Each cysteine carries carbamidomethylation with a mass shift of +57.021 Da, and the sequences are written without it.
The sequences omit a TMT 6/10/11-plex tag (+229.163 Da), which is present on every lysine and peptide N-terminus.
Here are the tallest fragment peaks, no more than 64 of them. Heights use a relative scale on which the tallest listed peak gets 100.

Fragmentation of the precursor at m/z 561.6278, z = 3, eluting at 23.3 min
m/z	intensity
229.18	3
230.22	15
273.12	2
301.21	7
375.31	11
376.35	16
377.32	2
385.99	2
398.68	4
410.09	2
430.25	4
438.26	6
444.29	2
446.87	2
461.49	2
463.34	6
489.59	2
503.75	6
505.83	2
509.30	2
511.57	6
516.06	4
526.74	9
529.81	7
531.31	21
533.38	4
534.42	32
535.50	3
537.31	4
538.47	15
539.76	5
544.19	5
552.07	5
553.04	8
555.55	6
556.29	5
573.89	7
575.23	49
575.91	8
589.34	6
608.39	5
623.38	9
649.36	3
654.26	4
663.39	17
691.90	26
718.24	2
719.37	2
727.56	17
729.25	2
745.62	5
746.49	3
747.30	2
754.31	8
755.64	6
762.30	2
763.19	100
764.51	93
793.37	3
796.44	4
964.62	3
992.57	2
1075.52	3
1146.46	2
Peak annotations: no assignments
Possible sequences: no reliable match
Neutral mass: 1681.862 Da

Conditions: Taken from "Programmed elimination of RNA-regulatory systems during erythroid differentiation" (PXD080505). Species listed for the study: Homo sapiens and Mus musculus. Experimental condition: material: sorted blood reticulocytes; method: TMT multiplexed, SPS-MS3 with FAIMS; fraction: BPRP fraction 07. Proteins were proteolysed with trypsin. Fragmentation mode: CID. MS2 resolution: low (0.5 m/z tolerance).